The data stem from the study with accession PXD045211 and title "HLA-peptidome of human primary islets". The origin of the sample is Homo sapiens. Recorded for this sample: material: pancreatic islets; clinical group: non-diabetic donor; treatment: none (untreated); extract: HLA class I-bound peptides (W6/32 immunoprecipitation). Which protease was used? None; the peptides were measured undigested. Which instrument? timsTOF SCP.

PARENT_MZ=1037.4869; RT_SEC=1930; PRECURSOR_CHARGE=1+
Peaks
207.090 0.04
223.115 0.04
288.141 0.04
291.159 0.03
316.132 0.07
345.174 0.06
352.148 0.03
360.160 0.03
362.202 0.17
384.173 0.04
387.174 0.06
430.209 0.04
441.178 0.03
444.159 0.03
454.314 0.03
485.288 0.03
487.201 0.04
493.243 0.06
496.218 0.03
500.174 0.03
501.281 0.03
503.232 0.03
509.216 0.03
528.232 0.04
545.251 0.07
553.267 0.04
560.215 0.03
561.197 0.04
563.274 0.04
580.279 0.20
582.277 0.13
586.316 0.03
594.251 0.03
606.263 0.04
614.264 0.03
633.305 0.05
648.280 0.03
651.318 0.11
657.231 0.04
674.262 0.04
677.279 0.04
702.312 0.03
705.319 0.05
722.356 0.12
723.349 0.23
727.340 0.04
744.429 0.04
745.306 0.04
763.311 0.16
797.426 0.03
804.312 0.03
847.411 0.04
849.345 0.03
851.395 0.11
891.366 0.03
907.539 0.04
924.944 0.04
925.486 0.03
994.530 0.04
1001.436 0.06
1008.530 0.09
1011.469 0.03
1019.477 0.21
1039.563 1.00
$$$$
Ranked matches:
#1 WEAASMSQK: 99%
Mods: none
Elemental formula: C44H68N12O15S
Precursor mass error: +14.3 ppm
Matched intensity: 34%
Precursor neutral mass: 1036.480 Da
Annotated peaks: {"a2": 288.141, "b2": 316.132, "y3": 362.202, "b3": 387.174, "y4": 493.243, "b5": 545.251, "y5": 580.279, "y6-H2O": 633.305, "y6": 651.318, "y7-NH3": 705.319, "y7": 722.356, "b7-H2O": 745.306, "b7": 763.311, "y8": 851.395, "b8": 891.366, "prec-H2O": 1019.477}